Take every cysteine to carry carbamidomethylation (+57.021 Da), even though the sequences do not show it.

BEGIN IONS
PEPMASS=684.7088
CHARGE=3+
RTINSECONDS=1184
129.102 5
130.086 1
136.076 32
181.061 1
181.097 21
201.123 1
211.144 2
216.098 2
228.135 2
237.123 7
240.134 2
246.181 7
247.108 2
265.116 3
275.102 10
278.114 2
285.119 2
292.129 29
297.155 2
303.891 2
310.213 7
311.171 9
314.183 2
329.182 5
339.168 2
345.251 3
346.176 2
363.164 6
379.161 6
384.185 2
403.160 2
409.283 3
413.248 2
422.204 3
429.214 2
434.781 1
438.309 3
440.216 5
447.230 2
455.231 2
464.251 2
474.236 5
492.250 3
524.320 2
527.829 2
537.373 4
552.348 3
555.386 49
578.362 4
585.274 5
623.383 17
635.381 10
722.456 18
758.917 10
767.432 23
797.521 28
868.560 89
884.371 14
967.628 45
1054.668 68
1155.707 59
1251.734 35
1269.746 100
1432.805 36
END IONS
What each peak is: {"246.18": "y2", "345.25": "y3", "555.39": "y5", "797.52": "y7", "868.56": "y8", "434.78": "y8²⁺", "967.63": "y9", "1054.67": "y10", "527.83": "y10²⁺", "1155.71": "y11", "578.36": "y11²⁺", "1269.75": "y12", "635.38": "y12²⁺", "1432.81": "y13", "767.43": "y14²⁺", "292.13": "b2", "363.16": "b3", "129.10": "y1-H2O", "130.09": "y1-NH3", "1251.73": "y12-H2O", "758.92": "y14-NH3²⁺", "275.10": "b2-NH3", "403.16": "b4-NH3", "201.12": "internal-VT", "211.14": "internal-PL", "216.10": "internal-NT", "228.14": "internal-AGV", "237.12": "internal-TY-CO", "247.11": "internal-TY-H2O", "265.12": "internal-TY", "278.11": "internal-YN", "310.21": "internal-PLV", "314.18": "internal-ANK", "329.18": "internal-AGVT", "379.16": "internal-TYN", "409.28": "internal-PLVV", "413.25": "internal-VANK", "438.31": "internal-KPLV", "136.08": "imm. Y"}
Sequence: YQAGVTYNTSVANKPLVVK
Confidence in the match: high
Modified residues: none | Elemental formula: C93H150N24O28 | Calculated monoisotopic mass: 2051.1051 Da | Error: -0.3 ppm | Backbone bonds with an ion: 13 of 18 | Protein: Uncharacterized protein (PPAR00522_LOCUS17673, A0A7S0VB51) | Position in protein: 88-106 | Order taken from the database: Y1-Q2, G4-V5, N13-K14, P15-L16, V18-K19

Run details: The sample analysed here came from Polytomella sp. SAG 198.80. Conditions of this sample: strain: SAG 198.80; material: cells; medium: HAP medium with acetate (1 gC/L); time: exponential growth phase. Digest: trypsin. Acquisition instrument: Q Exactive HF.